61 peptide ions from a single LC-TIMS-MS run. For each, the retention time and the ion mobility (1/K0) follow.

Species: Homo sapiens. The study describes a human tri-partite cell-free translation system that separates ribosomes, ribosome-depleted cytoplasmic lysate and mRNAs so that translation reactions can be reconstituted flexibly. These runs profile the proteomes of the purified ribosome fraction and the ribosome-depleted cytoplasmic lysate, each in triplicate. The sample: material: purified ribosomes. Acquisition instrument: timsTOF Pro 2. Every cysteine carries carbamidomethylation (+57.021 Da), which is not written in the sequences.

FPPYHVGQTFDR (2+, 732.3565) RT 52.1 min; 1/K0 = 0.991
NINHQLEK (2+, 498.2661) RT 10.3 min; 1/K0 = 0.828
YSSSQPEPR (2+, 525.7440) RT 11.6 min; 1/K0 = 0.824
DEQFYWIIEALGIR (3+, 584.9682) RT 105.9 min; 1/K0 = 0.839
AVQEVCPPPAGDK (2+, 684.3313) RT 28.0 min; 1/K0 = 0.933
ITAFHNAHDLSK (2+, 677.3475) RT 21.2 min; 1/K0 = 0.999
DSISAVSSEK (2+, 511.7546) RT 21.6 min; 1/K0 = 0.827
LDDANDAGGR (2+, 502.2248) RT 9.8 min; 1/K0 = 0.802
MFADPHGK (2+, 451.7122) RT 15.8 min; 1/K0 = 0.759
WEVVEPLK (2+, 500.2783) RT 65.9 min; 1/K0 = 0.845
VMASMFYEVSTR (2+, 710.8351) RT 72.2 min; 1/K0 = 0.979
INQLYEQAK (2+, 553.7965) RT 27.4 min; 1/K0 = 0.865
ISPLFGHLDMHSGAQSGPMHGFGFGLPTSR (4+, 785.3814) RT 88.3 min; 1/K0 = 0.988
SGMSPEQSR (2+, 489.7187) RT 10.7 min; 1/K0 = 0.794
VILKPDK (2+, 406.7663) RT 16.3 min; 1/K0 = 0.798
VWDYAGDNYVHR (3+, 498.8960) RT 45.8 min; 1/K0 = 0.794
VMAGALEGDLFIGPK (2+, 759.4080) RT 86.3 min; 1/K0 = 1.037
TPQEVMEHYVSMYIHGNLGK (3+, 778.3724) RT 92.2 min; 1/K0 = 0.978
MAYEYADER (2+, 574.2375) RT 29.4 min; 1/K0 = 0.875
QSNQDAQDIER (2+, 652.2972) RT 13.8 min; 1/K0 = 0.909
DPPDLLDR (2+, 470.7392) RT 51.3 min; 1/K0 = 0.796
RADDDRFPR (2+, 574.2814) RT 12.8 min; 1/K0 = 0.857
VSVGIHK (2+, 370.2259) RT 15.3 min; 1/K0 = 0.724
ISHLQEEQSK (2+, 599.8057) RT 9.9 min; 1/K0 = 0.877
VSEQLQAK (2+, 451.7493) RT 14.8 min; 1/K0 = 0.778
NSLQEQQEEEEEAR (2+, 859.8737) RT 20.4 min; 1/K0 = 1.025
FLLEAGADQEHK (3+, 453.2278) RT 42.7 min; 1/K0 = 0.772
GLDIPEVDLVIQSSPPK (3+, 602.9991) RT 99.6 min; 1/K0 = 0.888
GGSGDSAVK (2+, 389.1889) RT 3.7 min; 1/K0 = 0.714
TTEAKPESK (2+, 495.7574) RT 4.1 min; 1/K0 = 0.834
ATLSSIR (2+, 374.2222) RT 24.5 min; 1/K0 = 0.749
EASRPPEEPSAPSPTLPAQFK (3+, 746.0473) RT 60.7 min; 1/K0 = 0.891
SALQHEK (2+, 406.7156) RT 5.3 min; 1/K0 = 0.757
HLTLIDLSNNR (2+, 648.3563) RT 58.3 min; 1/K0 = 0.964
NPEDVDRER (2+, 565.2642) RT 9.7 min; 1/K0 = 0.861
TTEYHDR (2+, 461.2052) RT 6.6 min; 1/K0 = 0.775
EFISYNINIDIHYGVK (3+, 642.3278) RT 85.8 min; 1/K0 = 0.872
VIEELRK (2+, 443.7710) RT 17.9 min; 1/K0 = 0.786
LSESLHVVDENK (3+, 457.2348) RT 34.7 min; 1/K0 = 0.735
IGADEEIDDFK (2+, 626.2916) RT 53.1 min; 1/K0 = 0.929
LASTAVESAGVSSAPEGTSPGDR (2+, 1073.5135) RT 44.1 min; 1/K0 = 1.194
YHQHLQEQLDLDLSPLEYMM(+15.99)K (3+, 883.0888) RT 86.3 min; 1/K0 = 0.979
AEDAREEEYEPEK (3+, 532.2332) RT 17.1 min; 1/K0 = 0.805
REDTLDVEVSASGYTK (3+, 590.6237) RT 49.1 min; 1/K0 = 0.904
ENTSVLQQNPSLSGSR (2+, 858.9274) RT 43.7 min; 1/K0 = 1.050
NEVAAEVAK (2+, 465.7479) RT 19.0 min; 1/K0 = 0.810
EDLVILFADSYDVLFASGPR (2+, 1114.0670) RT 105.7 min; 1/K0 = 1.222
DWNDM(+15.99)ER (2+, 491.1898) RT 19.0 min; 1/K0 = 0.821
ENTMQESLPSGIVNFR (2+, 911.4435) RT 81.3 min; 1/K0 = 1.109
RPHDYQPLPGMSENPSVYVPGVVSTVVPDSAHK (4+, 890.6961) RT 83.9 min; 1/K0 = 1.054
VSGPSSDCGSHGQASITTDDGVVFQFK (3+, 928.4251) RT 70.4 min; 1/K0 = 1.000
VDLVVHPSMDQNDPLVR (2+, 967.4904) RT 70.5 min; 1/K0 = 1.132
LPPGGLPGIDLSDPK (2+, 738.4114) RT 80.8 min; 1/K0 = 1.027
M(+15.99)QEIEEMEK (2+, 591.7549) RT 25.2 min; 1/K0 = 0.891
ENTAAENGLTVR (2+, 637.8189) RT 28.7 min; 1/K0 = 0.911
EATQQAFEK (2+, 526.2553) RT 16.8 min; 1/K0 = 0.852
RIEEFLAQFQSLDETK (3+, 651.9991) RT 86.7 min; 1/K0 = 0.901
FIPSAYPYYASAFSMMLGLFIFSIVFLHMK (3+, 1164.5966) RT 108.0 min; 1/K0 = 1.317
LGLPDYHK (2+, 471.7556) RT 37.9 min; 1/K0 = 0.811
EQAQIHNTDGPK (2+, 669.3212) RT 10.1 min; 1/K0 = 0.961
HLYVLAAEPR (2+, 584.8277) RT 45.5 min; 1/K0 = 0.965